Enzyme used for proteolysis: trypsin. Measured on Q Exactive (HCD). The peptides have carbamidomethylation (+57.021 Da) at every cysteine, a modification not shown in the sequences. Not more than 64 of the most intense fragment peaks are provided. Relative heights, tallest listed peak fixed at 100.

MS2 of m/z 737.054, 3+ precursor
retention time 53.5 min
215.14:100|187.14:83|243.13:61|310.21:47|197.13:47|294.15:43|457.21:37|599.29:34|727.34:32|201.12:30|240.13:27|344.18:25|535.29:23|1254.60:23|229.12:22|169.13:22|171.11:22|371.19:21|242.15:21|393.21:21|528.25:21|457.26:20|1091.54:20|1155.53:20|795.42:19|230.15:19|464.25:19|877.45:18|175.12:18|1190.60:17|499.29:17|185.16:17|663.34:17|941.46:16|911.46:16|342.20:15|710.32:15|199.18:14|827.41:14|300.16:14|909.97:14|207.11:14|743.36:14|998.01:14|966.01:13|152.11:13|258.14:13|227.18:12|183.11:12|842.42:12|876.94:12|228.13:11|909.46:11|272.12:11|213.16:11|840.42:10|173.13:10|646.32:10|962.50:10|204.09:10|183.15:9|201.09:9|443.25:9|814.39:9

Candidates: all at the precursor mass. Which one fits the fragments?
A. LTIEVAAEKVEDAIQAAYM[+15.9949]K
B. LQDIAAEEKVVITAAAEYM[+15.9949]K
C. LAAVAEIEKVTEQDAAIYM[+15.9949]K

Candidate A: LTIEVAAEKVEDAIQAAYM[+15.9949]K.

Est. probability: 99%
Assignments:
171.11 internal VA
187.14 a2
197.13 b2-H2O
201.09 internal AE
201.12 internal EV-CO
215.14 b2
229.12 internal EV
230.15 y2-CH4SO
240.13 internal EK-H2O
242.15 internal IQ
243.13 internal IE
258.14 internal EK
272.12 internal AAE
294.15 y2
300.16 internal EVA
310.21 b3-H2O
342.20 internal IEV
344.18 internal TIE
371.19 internal EVAA
393.21 y3-CH4SO
443.25 internal TIEV
457.21 y3
457.26 b4
464.25 y4-CH4SO
528.25 y4
535.29 y5-CH4SO
599.29 y5
663.34 y6-CH4SO
710.32 y6-NH3
727.34 y6
827.41 y15²⁺
840.42 y7
876.94 y16²⁺
877.45 y16²⁺+i
911.46 y8
941.46 y17²⁺
962.50 y9-CH4SO
966.01 y18-CH4SO²⁺
998.01 y18²⁺
1091.54 y10-CH4SO
1155.53 y10
1190.60 y11-CH4SO
1254.60 y11